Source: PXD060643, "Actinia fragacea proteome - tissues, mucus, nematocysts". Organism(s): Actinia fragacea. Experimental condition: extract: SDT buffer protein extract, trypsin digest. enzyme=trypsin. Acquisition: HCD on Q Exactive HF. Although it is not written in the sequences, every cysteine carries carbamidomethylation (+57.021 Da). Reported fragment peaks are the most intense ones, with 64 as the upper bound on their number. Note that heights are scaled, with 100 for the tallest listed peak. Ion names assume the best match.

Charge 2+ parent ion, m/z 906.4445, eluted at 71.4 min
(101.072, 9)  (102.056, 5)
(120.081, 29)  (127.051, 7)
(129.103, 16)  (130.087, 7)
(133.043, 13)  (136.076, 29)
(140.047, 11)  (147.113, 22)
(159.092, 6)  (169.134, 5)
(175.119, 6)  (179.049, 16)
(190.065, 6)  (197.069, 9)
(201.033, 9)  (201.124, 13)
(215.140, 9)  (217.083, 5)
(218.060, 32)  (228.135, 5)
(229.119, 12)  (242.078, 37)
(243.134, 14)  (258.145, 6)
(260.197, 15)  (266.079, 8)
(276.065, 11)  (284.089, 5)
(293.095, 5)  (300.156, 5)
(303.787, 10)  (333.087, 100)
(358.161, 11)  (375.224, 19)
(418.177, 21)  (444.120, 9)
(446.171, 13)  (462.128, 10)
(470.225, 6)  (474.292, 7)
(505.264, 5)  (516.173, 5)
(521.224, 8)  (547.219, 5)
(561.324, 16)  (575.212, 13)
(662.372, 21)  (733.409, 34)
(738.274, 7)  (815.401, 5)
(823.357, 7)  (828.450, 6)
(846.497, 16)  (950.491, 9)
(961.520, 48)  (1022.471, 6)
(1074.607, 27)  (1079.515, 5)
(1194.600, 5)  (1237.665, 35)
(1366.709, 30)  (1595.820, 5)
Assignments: 102.056 = imm(E); 129.103 = y1-H2O+; 130.087 = y1-NH3+; 133.043 = imm(C(cam)); 136.076 = imm(Y); 147.113 = y1+; 190.065 = a2+; 201.124 = internal-DI-CO; 215.140 = internal-IE-CO; 218.060 = b2+; 229.119 = internal-DI; 243.134 = internal-IE; 260.197 = y2+; 276.065 = internal-CD; 300.156 = internal-DIA; 333.087 = b3+; 358.161 = internal-DIE; 375.224 = y3+; 418.177 = a4+; 446.171 = b4+; 474.292 = y4+; 505.264 = internal-YIDI; 521.224 = internal-DIEY; 547.219 = a5+; 561.324 = y5+; 575.212 = b5+; 662.372 = y6+; 733.409 = y7+; 738.274 = b6+; 846.497 = y8+; 961.520 = y9+; 1074.607 = y10+; 1237.665 = y11+; 1366.709 = y12+
Ranked matches:
* GCDIEYIDIATSVDLK (99%)
Modifications: only the fixed ones
Calculated mass: 1810.8659 Da
Intensity explained: 71%
Bond coverage: 14 of 15
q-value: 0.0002
Order not shown by the fragments: G1-C2